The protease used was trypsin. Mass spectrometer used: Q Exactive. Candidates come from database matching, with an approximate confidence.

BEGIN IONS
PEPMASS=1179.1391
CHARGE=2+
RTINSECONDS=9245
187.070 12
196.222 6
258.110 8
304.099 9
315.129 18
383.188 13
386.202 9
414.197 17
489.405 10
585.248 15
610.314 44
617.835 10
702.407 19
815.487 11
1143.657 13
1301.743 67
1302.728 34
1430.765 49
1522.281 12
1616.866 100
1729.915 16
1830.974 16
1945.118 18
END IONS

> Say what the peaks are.
187.070,b(2)
315.129,b(3)
386.202,a(4)
414.197,b(4)
610.314,b(6)-18
702.407,y(6)
815.487,y(7)
1143.657,y(10)
1301.743,y(12)
1430.765,y(13)
1616.866,y(14)
1729.915,y(15)
1830.974,y(16)

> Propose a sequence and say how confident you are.
DAQVLTIWEGTTNILSLDVLR (high)

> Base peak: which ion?
The peak at m/z 1616.866 belongs to y(14), i.e. the last 14 residues (WEGTTNILSLDVLR), charge 1+.

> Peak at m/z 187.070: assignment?
The ion b(2) gives the peak at m/z 187.070; it corresponds to the first 2 residues (DA), charge 1+.

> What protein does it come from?
Acyl-CoA dehydrogenase family member 11 (MEDL_19470, A0A8S3R761), residues 224 to 244; number of other genes with the same peptide: 2.